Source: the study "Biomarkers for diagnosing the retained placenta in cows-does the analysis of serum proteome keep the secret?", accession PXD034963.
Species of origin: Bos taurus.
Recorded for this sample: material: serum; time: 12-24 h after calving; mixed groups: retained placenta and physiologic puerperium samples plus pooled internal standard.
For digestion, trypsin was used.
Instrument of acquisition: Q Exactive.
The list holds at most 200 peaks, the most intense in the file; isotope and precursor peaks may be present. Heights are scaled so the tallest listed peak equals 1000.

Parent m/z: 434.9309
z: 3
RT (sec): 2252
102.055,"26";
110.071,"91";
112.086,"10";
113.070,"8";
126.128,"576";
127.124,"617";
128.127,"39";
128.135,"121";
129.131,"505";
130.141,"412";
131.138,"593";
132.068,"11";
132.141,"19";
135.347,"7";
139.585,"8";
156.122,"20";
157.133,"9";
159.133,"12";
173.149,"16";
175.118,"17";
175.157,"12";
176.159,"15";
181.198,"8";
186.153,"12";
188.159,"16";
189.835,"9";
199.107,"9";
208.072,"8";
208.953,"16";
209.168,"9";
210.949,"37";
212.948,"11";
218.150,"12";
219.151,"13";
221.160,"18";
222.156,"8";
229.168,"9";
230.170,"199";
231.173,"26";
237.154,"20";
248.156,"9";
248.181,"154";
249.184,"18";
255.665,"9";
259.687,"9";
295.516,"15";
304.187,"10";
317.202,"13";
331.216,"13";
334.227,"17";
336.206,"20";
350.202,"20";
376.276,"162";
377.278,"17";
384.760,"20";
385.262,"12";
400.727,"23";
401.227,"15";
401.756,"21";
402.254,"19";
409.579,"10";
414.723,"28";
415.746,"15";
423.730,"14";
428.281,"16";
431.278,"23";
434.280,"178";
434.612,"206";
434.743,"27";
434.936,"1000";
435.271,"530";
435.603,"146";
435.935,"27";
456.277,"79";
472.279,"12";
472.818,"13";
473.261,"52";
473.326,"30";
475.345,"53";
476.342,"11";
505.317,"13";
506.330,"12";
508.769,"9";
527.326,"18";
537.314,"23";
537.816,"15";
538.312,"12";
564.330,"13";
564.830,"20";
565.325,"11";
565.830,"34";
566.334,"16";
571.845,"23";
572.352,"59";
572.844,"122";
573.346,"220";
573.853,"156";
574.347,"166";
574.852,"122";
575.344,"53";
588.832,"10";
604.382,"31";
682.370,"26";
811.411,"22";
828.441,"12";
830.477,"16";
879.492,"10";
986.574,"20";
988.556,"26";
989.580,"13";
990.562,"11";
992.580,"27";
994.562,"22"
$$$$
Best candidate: (tmt)-SRPEEVK(tmt), probability 95%
PTMs: a TMT 6/10/11-plex tag on the N-terminus and a TMT 6/10/11-plex tag on K7; Theoretical neutral mass: 1301.7709 Da; Mass error: -0.0 ppm; Intensity explained: 46%; Bonds covered: 5 of 6; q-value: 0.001; Neutral mass: 1301.771 Da; Stretches of unproven order: P3-E4
Interpreted peaks:
376.276,y1
475.345,y2
604.382,y3
830.477,y5
415.746,y5^2+
986.574,y6
317.202,b1
237.154,b2^2+
350.202,b4^2+
828.441,b5
414.723,b5^2+
456.277,b2-NH3
682.370,b4-NH3
811.411,b5-NH3
102.055,E immonium
112.086,R-NH3 immonium
230.170,whole tag
126.128,tag reporter
127.124,tag reporter
128.127,tag reporter
128.135,tag reporter
129.131,tag reporter
130.141,tag reporter
131.138,tag reporter
132.141,tag reporter isotope
231.173,whole tag isotope
377.278,y1 isotope